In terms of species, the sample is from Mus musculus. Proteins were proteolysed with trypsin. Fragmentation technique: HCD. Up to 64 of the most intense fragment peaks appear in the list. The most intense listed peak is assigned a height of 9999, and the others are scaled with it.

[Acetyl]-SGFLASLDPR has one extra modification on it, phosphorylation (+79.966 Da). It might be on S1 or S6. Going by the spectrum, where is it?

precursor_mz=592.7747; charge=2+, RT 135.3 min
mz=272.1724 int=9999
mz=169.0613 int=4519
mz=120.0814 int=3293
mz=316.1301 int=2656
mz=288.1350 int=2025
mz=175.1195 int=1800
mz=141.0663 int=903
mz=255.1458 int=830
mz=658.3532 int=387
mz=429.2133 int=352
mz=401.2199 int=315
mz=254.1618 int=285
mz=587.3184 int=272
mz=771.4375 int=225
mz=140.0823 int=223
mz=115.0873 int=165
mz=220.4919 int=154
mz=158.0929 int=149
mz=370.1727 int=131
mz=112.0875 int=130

Localized to S1: [Acetyl]-S[Phospho]GFLASLDPR. Supporting ion data: y5 at 587.3184, y6 at 658.3532 and y7 at 771.4375. Fit: S1, not S6.

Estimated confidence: near certain, 99%
Fragment annotation:
* 112.0875 = imm R-NH3
* 120.0814 = imm F
* 158.0929 = y1-NH3
* 169.0613 = b2-H3PO4
* 175.1195 = y1
* 254.1618 = y2-H2O
* 255.1458 = y2-NH3
* 272.1724 = y2
* 316.1301 = b3-H3PO4
* 370.1727 = y3-NH3
* 429.2133 = b4-H3PO4
* 587.3184 = y5
* 658.3532 = y6
* 771.4375 = y7